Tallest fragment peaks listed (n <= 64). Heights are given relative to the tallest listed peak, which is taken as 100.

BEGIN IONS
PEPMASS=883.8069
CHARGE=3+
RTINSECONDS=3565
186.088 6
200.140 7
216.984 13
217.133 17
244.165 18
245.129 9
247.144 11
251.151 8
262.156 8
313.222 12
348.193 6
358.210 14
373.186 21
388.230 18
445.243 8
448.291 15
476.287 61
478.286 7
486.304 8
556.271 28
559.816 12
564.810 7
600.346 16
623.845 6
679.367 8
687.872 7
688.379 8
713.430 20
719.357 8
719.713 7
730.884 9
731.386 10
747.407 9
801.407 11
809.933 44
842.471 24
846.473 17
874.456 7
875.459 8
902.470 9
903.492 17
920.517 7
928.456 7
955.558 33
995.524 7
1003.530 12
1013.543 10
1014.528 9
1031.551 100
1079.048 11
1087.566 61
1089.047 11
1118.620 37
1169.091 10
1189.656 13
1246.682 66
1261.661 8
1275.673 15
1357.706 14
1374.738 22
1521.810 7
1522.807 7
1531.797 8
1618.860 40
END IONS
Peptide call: KALYPSSVGQPFQGAYLEINKNPK
Est. probability: 99%
Alternative assignments: none
PTMs: none; Calculated mass: 2648.3962 Da; Species: Mus musculus; Precursor neutral mass: 2648.399 Da
Explained peaks: 244.165 = y2 | 358.210 = y3 | 486.304 = y4 | 600.346 = y5 | 713.430 = y6 | 842.471 = y7 | 955.558 = y8 | 478.286 = y8++ | 1118.620 = y9 | 559.816 = y9++ | 1189.656 = y10 | 1246.682 = y11 | 623.845 = y11++ | 1374.738 = y12 | 687.872 = y12++ | 1521.810 = y13 | 1618.860 = y14 | 809.933 = y14++ | 902.470 = y16++ | 995.524 = y18++ | 1087.566 = y20++ | 1169.091 = y21++ | 200.140 = b2 | 313.222 = b3 | 476.287 = b4 | 747.407 = b7 | 846.473 = b8 | 903.492 = b9 | 1031.551 = b10 | 564.810 = b11++ | 1275.673 = b12 | 730.884 = b14++ | 1531.797 = b15 | 1357.706 = y12-NH3 | 679.367 = y12-NH3++ | 1079.048 = y20-NH3++ | 1013.543 = b10-H2O | 1014.528 = b10-NH3 | 448.291 = a4 | 186.088 = int. GQ | 217.133 = int. PF-CO | 245.129 = int. PF | 348.193 = int. ALY | 373.186 = int. QPF | 445.243 = int. ALYP | 556.271 = int. PSSVGQ | 688.379 = y12++ M+1 | 731.386 = b14++ M+1 | 1522.807 = y13 M+1

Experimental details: The sample was sourced from Mus musculus. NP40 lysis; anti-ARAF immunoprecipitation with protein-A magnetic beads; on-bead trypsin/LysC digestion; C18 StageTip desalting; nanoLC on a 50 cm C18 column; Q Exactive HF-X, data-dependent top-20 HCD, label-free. Recorded for this sample: strain: NRAS-mutated mouse melanoma cells; material: cultured melanoma cells; medium: HAM F-12 with 10% fetal bovine serum; extract: anti-ARAF immunoprecipitation, on-bead tryptic digest. Protease for the digest: trypsin. Fragmentation was carried out by HCD, with Q Exactive HF-X as the instrument.